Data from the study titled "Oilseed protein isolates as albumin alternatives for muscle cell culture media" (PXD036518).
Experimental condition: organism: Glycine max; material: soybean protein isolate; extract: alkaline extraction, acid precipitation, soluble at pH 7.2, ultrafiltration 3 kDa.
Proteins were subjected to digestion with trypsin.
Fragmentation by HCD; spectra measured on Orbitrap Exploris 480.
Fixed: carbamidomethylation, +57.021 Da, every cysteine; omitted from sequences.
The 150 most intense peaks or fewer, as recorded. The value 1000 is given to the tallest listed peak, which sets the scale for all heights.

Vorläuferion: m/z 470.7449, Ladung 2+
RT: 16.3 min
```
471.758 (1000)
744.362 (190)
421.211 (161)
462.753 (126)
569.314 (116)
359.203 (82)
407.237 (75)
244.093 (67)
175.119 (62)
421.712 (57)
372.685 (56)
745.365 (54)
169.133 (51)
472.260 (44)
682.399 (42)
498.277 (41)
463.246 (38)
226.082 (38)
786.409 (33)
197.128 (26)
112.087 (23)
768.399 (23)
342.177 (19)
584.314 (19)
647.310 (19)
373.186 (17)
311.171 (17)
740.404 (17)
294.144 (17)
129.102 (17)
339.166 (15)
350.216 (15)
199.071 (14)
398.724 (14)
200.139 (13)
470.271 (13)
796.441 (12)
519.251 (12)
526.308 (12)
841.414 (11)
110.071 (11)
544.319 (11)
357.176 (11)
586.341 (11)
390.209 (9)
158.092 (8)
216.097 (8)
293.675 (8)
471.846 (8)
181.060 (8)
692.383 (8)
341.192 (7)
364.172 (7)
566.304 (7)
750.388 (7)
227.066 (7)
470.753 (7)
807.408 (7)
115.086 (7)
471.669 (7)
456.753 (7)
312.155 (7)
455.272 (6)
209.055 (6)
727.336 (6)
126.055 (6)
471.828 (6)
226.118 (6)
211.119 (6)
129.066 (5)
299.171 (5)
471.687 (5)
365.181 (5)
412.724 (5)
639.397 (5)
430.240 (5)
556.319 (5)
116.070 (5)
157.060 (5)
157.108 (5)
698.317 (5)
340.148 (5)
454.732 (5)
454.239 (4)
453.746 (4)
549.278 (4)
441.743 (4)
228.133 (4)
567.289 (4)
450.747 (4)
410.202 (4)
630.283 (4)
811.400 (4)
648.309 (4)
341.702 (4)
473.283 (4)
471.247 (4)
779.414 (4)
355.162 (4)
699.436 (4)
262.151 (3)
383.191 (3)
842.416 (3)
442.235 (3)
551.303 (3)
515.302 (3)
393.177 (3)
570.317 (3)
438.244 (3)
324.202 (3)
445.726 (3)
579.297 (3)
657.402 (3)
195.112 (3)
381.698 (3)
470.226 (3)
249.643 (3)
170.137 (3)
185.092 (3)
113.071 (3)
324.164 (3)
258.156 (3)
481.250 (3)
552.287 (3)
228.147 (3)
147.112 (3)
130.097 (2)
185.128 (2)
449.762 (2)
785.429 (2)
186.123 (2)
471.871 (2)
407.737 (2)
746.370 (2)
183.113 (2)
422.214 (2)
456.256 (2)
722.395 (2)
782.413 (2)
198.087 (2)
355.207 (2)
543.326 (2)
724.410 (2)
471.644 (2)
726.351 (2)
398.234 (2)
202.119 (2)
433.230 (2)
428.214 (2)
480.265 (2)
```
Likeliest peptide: VPPQESQR
Posterior probability: 99%
Not ruled out: none close
Elemental formula: C39H65N13O14; Precursor mass error: -2.3 ppm; Backbone bonds with an ion: 6 of 7; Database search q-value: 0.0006; Protein match: Glycinin G2 (GY2, P04405); Location: 474-481; Precursor neutral mass: 939.475 Da; Specificity: one end was not made by the enzyme
Fragment assignments: 175.119 y1, 390.209 y3, 519.251 y4, 647.310 y5, 744.362 y6, 372.685 y6 2+, 841.414 y7, 421.211 y7 2+, 197.128 b2, 157.108 y1-H2O, 158.092 y1-NH3, 630.283 y5-NH3, 726.351 y6-H2O, 727.336 y6-NH3, 364.172 y6-NH3 2+, 169.133 a2, 355.162 int(PQE), 112.087 immonium R-NH3, 170.137 a2 isotope, 373.186 y6 2+ isotope, 421.712 y7 2+ isotope, 422.214 y7 2+ 2nd isotope, 648.309 y5 isotope, 745.365 y6 isotope, 746.370 y6 2nd isotope, 842.416 y7 isotope